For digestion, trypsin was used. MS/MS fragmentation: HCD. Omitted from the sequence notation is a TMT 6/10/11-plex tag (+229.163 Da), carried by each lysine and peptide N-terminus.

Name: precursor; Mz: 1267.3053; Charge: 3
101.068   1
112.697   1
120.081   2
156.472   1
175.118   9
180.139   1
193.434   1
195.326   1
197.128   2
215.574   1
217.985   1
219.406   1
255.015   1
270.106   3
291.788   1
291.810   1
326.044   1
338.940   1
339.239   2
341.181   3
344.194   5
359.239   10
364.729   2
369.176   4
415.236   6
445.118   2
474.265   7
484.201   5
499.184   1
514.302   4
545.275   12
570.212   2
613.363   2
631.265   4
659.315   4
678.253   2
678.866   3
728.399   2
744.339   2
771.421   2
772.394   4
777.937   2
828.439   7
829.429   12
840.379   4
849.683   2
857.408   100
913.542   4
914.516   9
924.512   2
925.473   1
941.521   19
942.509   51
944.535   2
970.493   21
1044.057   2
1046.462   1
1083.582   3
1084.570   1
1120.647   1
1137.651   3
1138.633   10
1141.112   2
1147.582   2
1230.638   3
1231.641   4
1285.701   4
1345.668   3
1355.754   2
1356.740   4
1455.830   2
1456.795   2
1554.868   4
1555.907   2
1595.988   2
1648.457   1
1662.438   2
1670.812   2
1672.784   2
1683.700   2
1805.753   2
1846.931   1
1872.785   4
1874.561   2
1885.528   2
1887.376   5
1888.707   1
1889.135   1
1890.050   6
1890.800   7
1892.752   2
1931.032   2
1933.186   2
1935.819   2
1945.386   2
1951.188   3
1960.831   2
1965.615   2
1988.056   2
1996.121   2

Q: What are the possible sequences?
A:
1) EAN(+0.98)NLGIPVFAVVDTNSDPDGVDFIIPGNDDAIR, strong

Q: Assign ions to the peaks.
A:
| m/z | ion |
|---|---|
| 120.081 | imm. F |
| 175.118 | y1 |
| 197.128 | PV internal |
| 270.106 | PDG internal |
| 344.194 | PVF internal |
| 359.239 | y3 |
| 369.176 | PDGV internal |
| 474.265 | y4 |
| 484.201 | PDGVD internal |
| 514.302 | PVFAV internal |
| 545.275 | b3 |
| 570.212 | PGNDDA internal |
| 659.315 | b4 |
| 772.394 | b5 |
| 829.429 | b6 |
| 840.379 | y8-NH3 |
| 857.408 | y8 |
| 914.516 | a7 |
| 924.512 | b7-H2O |
| 925.473 | b7-NH3 |
| 942.509 | b7 |
| 970.493 | y9 |
| 1083.582 | y10 |
| 1138.633 | b9 |
| 1230.638 | y11 |
| 1231.641 | y11 M+1 |
| 1285.701 | b10 |
| 1345.668 | y12 |
| 1356.740 | b11 |
| 1455.830 | b12 |
| 1554.868 | b13 |

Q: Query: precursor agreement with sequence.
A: The theoretical value, m/z 1267.3003, yields a relative error of +3.9 ppm.

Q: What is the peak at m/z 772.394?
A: The peak at m/z 772.394 belongs to b5, i.e. the first 5 residues (EANNL), charge 1+.

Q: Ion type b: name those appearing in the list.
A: b3, b4, b5, b6, b7, b9, b10, b11, b12 and b13.

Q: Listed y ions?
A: y1, y3, y4, y8, y9, y10, y11 and y12.